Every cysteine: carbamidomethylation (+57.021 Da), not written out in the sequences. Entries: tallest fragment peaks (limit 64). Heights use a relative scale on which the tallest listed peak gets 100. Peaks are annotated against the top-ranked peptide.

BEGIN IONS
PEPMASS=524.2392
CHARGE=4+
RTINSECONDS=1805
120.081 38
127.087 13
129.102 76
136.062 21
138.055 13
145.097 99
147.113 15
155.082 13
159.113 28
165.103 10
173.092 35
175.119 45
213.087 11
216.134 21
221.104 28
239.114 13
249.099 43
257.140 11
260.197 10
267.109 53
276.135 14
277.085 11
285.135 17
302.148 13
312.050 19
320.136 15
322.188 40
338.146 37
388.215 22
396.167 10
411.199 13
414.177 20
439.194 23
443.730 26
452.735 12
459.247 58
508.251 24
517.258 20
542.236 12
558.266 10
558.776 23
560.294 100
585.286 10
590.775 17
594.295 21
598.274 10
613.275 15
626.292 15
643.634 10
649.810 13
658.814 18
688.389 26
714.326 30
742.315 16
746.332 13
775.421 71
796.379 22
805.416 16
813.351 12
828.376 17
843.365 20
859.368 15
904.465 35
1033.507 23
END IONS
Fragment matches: 175.12 (y1+) | 322.19 (y2+) | 459.25 (y3+) | 560.29 (y4+) | 688.39 (y5+) | 775.42 (y6+) | 388.22 (y6++) | 904.47 (y7+) | 452.74 (y7++) | 1033.51 (y8+) | 517.26 (y8++) | 590.78 (y9++) | 626.29 (y10++) | 828.38 (y13++) | 598.27 (y14+++) | 173.09 (b2+) | 439.19 (b4+) | 714.33 (b6+) | 843.37 (b7+) | 443.73 (y7-H2O++) | 508.25 (y8-H2O++) | 558.78 (y9-CH4SO++) | 594.30 (y10-CH4SO++) | 746.33 (y12-NH3++) | 796.38 (y13-CH4SO++) | 155.08 (b2-H2O+) | 145.10 (a2+) | 411.20 (a4+) | 216.13 (internal SK) | 221.10 (internal TH-H2O) | 239.11 (internal TH) | 249.10 (internal EH-H2O) | 257.14 (internal HF-CO) | 267.11 (internal EH) | 276.14 (internal FQ) | 277.09 (internal M(ox)E) | 285.14 (internal HF) | 320.14 (internal AEH-H2O) | 338.15 (internal AEH) | 396.17 (internal EHF-H2O) | 414.18 (internal EHF) | 542.24 (internal EHFQ) | 120.08 (immonium F)
Call: TAEHFQEAM(ox)EESKTHFR (99%)
Mods: oxidation on M9; Calculated mass: 2092.9273 Da; Precursor mass error: +0.2 ppm; Bonds covered: 14 of 16; Protein match: 45 kDa calcium-binding protein (SDF4, Q9BRK5); Protein positions: 131-147; Precursor neutral mass: 2092.928 Da

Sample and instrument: Organism: Homo sapiens. Sample details: clinical group: histologically normal; time: fetal; material: liver; extract: basic reversed-phase peptide fractionation; method: basic reversed-phase fractionation, LTQ Orbitrap Elite; fraction: 16. Proteins were subjected to digestion with trypsin. Fragmentation = HCD.